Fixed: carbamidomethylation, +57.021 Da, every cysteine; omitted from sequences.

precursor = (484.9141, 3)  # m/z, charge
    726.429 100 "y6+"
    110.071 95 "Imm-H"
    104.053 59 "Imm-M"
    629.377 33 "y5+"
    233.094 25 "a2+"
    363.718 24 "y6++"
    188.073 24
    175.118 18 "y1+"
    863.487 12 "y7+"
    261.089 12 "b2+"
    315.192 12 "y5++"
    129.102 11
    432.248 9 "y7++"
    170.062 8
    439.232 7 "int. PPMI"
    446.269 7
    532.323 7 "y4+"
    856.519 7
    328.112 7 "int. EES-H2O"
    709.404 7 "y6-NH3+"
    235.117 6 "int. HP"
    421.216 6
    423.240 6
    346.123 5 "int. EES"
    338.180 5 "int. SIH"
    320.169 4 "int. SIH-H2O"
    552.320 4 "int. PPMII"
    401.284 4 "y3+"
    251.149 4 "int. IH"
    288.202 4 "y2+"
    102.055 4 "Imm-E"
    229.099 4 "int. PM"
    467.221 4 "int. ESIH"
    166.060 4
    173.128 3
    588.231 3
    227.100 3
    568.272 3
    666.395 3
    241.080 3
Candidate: MEESIHPPMIIR
Est. probability: 0.99
PTMs: none
Precursor error: -4.1 ppm
Share of listed intensity explained: 84%
From protein: Putative Tn7-like transposition protein C (NITMOv2_0118, A0A0K2G6J0)
Residues: 1-12
Species: Nitrospira moscoviensis
Residues whose order the peaks leave open: M1-E2, E3-I5

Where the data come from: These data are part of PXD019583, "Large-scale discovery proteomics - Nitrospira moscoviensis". Sample source (organism): Nitrospira moscoviensis. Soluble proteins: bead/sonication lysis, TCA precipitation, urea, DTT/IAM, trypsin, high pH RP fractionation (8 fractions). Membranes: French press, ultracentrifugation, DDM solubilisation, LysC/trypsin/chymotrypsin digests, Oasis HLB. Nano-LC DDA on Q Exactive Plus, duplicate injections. Experimental condition: run type: fraction series; strain: M-1; genome: NZ_CP011801.1; material: cells; medium: NOB mineral salts medium with nitrite; setting: membrane bioreactor, steady state; extract: soluble protein fraction, high pH reversed-phase fractionated; fraction: high pH fraction 5. The proteins were cleaved with trypsin.